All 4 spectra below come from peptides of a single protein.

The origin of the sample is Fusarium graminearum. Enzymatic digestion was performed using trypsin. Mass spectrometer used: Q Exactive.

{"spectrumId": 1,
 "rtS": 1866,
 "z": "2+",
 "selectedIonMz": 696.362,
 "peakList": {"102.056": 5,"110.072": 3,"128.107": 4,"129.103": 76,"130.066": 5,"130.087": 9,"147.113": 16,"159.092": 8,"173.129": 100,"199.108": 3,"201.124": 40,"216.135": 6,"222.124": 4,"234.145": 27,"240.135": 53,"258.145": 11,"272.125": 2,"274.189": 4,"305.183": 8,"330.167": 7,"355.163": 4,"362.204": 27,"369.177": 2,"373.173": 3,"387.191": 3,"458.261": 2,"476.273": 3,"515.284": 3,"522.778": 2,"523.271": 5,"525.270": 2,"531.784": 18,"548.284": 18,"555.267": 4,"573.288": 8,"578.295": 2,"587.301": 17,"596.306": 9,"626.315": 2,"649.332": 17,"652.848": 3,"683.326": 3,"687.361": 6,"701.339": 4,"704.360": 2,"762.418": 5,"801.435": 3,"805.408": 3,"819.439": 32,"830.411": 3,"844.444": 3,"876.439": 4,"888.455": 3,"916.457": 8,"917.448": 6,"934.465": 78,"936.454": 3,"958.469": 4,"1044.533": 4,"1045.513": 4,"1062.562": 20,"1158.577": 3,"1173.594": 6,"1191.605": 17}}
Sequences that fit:
#1 SIEKDGLTWGASK, firm, 99%
Peak labels: a2 (173.129), y9 (934.465), y1-H2O (129.103), EK-H2O internal (240.135), b2 (201.124), y8 (819.439), y2 (234.145), y4 (362.204), y10 (1062.562), y5 (548.284), y10²⁺ (531.784), y6 (649.332), y11 (1191.605), y11-H2O²⁺ (587.301), y1 (147.113), EK internal (258.145), y11²⁺ (596.306), y1-NH3 (130.087), y3 (305.183), imm(W) (159.092), y9-H2O (916.457), b5 (573.288), b3 (330.167), y2-H2O (216.135), precursor-H2O²⁺ (687.361), y11-H2O (1173.594), imm(E) (102.056), y10-NH3²⁺ (523.271), y7 (762.418), EKD-H2O internal (355.163), y12²⁺ (652.848), EKD internal (373.173), DGLT internal (387.191), y8-H2O (801.435), b8 (844.444), b11 (1158.577), b4 (458.261), y10-H2O²⁺ (522.778)

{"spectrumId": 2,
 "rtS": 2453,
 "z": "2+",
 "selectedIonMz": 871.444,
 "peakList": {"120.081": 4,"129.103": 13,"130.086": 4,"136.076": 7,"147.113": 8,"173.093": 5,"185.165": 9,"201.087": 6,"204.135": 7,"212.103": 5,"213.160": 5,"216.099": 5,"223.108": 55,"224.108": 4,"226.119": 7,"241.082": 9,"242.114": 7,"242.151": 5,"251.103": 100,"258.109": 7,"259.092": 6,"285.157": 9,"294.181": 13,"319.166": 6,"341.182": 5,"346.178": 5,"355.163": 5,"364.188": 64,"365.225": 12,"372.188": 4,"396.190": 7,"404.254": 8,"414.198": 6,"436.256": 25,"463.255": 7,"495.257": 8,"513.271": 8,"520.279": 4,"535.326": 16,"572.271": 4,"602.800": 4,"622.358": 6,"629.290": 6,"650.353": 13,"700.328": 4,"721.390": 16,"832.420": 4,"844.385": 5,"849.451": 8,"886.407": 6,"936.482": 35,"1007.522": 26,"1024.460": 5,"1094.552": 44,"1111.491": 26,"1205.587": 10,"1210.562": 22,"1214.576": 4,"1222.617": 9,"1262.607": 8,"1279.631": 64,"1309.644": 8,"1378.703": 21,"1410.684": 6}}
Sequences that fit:
#1 SYIVGQSASQADVAAFK, firm, 99%
Peak labels: b2 (251.103), b3 (364.188), y13 (1279.631), a2 (223.108), y11 (1094.552), y9 (936.482), y10 (1007.522), y4 (436.256), y14 (1378.703), y7 (721.390), y5 (535.326), y2 (294.181), y1-H2O (129.103), y6 (650.353), y12-NH3 (1205.587), IV-CO internal (185.165), y12 (1222.617), VGQ internal (285.157), y1 (147.113), y10-H2O²⁺ (495.257), y13-NH3 (1262.607), y8 (849.451), imm(Y) (136.076), b4 (463.255), QADV internal (414.198), QS internal (216.099), IV internal (213.160), b3-H2O (346.178), VAA internal (242.151), imm(F) (120.081), y8-NH3 (832.420), y1-NH3 (130.086), y12-H2O²⁺ (602.800), VGQS internal (372.188), b5 (520.279)

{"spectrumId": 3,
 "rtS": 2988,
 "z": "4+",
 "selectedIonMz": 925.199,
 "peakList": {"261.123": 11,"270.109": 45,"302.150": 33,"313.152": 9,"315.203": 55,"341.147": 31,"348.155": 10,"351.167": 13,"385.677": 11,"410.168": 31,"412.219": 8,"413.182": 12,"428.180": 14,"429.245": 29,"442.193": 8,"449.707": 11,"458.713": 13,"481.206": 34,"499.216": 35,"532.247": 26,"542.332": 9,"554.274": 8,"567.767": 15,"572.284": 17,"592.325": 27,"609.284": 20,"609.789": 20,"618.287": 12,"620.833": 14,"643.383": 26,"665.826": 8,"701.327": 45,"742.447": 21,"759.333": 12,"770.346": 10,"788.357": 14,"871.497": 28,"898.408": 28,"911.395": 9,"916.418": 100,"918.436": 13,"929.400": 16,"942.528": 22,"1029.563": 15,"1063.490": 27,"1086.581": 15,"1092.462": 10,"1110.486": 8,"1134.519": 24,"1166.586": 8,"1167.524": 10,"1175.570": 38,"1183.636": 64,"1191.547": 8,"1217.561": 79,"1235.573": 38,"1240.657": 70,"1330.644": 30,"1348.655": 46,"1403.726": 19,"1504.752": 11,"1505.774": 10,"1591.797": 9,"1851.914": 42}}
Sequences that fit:
#1 HIASYESQFATLPGDASAPYSTYGPGSAEVTLNPAK, firm, 99%
Peak labels: b8 (916.418), b11-H2O (1217.561), y13 (1240.657), y12 (1183.636), y3 (315.203), b12 (1348.655), b6 (701.327), PGD internal (270.109), y18 (1851.914), y24²⁺ (1175.570), b11 (1235.573), PGDASA internal (499.216), PGDA internal (341.147), b12-H2O (1330.644), y4 (429.245), y8 (871.497), b8-H2O (898.408), b9 (1063.490), y12²⁺ (592.325), b9²⁺ (532.247), y6 (643.383), b10 (1134.519), y9 (942.528), y7 (742.447), b11-H2O²⁺ 13C (609.789), b11-H2O²⁺ (609.284), y14 (1403.726), b5 (572.284), y10 (1029.563), y11 (1086.581), b10²⁺ (567.767), PGDAS internal (428.180), y13²⁺ (620.833), b7 (788.357), b8²⁺ (458.713), b6²⁺ (351.167), b11²⁺ (618.287), y15 (1504.752), b8-H2O²⁺ (449.707), b7-H2O²⁺ (385.677), PY internal (261.123), b7-H2O (770.346), PYS internal (348.155), y16 (1591.797), PGSA internal (313.152), y5 (542.332), b12-H2O²⁺ (665.826), b5-H2O (554.274), PGSAE internal (442.193), y4-NH3 (412.219)

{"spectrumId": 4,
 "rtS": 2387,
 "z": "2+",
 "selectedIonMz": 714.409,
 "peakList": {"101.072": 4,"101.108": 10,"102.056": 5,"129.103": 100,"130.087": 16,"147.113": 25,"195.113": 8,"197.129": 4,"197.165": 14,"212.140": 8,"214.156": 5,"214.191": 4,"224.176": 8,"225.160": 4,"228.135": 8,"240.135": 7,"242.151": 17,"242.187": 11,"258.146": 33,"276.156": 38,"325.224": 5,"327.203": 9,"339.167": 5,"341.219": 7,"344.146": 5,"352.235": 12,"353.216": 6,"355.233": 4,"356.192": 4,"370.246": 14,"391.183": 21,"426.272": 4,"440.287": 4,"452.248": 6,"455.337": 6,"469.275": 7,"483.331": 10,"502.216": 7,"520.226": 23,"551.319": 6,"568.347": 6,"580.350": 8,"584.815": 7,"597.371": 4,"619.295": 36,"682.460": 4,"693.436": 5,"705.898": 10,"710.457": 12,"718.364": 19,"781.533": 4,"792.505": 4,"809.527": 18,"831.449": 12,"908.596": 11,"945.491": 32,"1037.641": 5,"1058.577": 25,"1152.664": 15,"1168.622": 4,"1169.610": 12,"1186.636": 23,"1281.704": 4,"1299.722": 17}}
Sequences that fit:
#1 KLQINLVVEDEK, firm, 99%
Peak labels: y1-H2O (129.103), y2 (276.156), y5 (619.295), y2-H2O (258.146), y8 (945.491), y1 (147.113), y9 (1058.577), y10 (1186.636), y4 (520.226), y3 (391.183), y6 (718.364), b7 (809.527), y11 (1299.722), LQ internal (242.151), y1-NH3 (130.087), b10 (1152.664), b3 (370.246), y7 (831.449), y10-NH3 (1169.610), b6 (710.457), b3-H2O (352.235), b2 (242.187), b8 (908.596), a1 (101.108), precursor-NH3²⁺ (705.898), b4 (483.331), NLV internal (327.203), IN internal (228.135), b5-NH3 (580.350), b2-H2O (224.176), INL internal (341.219), LQIN internal (469.275), y4-H2O (502.216), y10-H2O²⁺ (584.815), b3-NH3 (353.216), a4 (455.337), b9 (1037.641), b6-NH3 (693.436), imm(E) (102.056), LQ-CO internal (214.156), VED internal (344.146), b7-NH3 (792.505), b2-NH3 (225.160), b5 (597.371), LQI internal (355.233), b11 (1281.704), NLVV internal (426.272), INLV internal (440.287), QIN internal (356.192), a7 (781.533), y10-H2O (1168.622), a6 (682.460), imm(Q) (101.072), a2 (214.191)

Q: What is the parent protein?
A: Elongation factor 1-beta (FUG_LOCUS257877, A0A2H3FTD3, Gibberella zeae).

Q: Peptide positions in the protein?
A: SYIVGQSASQADVAAFK (23-39), HIASYESQFATLPGDASAPYSTYGPGSAEVTLNPAK (59-94), SIEKDGLTWGASK (173-185), KLQINLVVEDEK (195-206).

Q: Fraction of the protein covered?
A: Of the 234 residues in the protein, the peptides cover 78, or 33%.